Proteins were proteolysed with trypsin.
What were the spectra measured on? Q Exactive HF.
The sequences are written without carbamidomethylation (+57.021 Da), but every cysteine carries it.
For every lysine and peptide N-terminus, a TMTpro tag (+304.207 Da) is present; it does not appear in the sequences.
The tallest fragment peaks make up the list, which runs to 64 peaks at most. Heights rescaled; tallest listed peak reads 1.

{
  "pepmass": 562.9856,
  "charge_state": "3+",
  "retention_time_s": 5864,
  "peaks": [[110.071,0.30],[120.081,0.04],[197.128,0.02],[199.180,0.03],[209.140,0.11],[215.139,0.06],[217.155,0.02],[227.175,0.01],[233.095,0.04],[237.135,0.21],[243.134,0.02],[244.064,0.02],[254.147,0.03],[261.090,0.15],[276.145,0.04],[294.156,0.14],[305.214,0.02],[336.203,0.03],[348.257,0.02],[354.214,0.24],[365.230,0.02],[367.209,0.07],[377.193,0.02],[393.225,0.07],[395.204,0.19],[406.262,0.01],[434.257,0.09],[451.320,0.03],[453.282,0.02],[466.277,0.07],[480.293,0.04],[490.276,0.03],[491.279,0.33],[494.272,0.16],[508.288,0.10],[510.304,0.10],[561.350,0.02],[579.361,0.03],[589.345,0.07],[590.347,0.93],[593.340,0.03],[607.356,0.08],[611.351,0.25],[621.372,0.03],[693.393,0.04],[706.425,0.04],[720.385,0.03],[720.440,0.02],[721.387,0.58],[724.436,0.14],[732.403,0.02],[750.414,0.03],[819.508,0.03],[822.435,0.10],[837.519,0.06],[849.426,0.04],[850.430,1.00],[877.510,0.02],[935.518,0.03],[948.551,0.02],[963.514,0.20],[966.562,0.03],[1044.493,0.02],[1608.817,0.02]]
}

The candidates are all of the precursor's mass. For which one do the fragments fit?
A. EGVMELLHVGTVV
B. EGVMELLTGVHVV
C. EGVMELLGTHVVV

(B)
Series b and y, matched ions: 11 for A, 14 for B and 12 for C.

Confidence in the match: very strong, 99%
Fragment matches: 110.071 imm. H, 197.128 internal-LT-H2O, 199.180 internal-LL-CO, 209.140 internal-VH-CO, 215.139 internal-LT, 217.155 y2, 227.175 internal-LL, 233.095 internal-ME-CO, 237.135 internal-VH, 243.134 internal-EL, 261.090 internal-ME, 294.156 internal-GVH, 305.214 intact tag, 336.203 y3-H2O, 354.214 y3, 393.225 internal-GVHV, 395.204 internal-TGVH, 406.262 a1, 434.257 b1, 453.282 y4, 491.279 b2, 510.304 y5, 590.347 b3, 593.340 y6-H2O, 611.351 y6, 693.393 a4, 706.425 y7-H2O, 721.387 b4, 724.436 y7, 819.508 y8-H2O, 822.435 a5, 837.519 y8, 850.430 b5, 935.518 a6, 948.551 y9-H2O, 963.514 b6, 966.562 y9